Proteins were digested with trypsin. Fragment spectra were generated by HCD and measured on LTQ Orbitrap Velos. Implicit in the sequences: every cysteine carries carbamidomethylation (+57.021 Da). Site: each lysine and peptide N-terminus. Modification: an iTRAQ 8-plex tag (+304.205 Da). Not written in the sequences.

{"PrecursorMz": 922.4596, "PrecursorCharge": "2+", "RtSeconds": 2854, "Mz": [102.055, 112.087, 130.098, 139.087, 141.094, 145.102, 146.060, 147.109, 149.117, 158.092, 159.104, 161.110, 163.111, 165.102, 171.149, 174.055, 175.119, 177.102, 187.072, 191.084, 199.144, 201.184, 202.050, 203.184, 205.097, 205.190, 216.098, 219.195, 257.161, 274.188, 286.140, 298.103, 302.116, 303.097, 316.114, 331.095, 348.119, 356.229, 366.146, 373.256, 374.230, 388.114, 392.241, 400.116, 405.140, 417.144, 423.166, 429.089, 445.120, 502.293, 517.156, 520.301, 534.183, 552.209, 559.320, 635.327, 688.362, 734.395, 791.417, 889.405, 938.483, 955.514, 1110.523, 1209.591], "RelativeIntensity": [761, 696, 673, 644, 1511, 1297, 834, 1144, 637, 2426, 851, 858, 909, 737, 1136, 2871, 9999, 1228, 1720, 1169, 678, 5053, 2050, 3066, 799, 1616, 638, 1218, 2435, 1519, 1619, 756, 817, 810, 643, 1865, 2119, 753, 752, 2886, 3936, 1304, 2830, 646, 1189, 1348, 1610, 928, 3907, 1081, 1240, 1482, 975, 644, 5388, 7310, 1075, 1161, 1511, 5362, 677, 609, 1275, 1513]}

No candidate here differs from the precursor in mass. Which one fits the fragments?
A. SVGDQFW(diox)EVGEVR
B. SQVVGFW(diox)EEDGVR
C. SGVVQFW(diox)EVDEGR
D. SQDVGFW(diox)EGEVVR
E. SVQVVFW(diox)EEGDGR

D fits best. Counting the matched b and y ions gives 7 for A, 4 for B, 2 for C, 14 for D and 2 for E.

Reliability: fairly confident
Annotation: imm. E = 102.06, imm. R-NH3 = 112.09, y1-NH3 = 158.09, int(VV-CO) = 171.15, y1 = 175.12, int(GF-CO) = 177.10, int(EG) = 187.07, int(VV) = 199.14, int(GF) = 205.10, y2-NH3 = 257.16, y2 = 274.19, int(GEV) = 286.14, int(EGE-H2O) = 298.10, int(EGE) = 316.11, int(W(diox)E) = 348.12, y3-NH3 = 356.23, int(FW(diox)) = 366.15, y3 = 373.26, b1 = 392.24, int(W(diox)EG) = 405.14, int(GFW(diox)) = 423.17, y4 = 502.29, b2 = 520.30, int(W(diox)EGE) = 534.18, int(GFW(diox)E) = 552.21, y5 = 559.32, b3 = 635.33, y6 = 688.36, b4 = 734.40, b5 = 791.42, y7-NH3 = 889.41, b6 = 938.48, y9 = 1110.52, y10 = 1209.59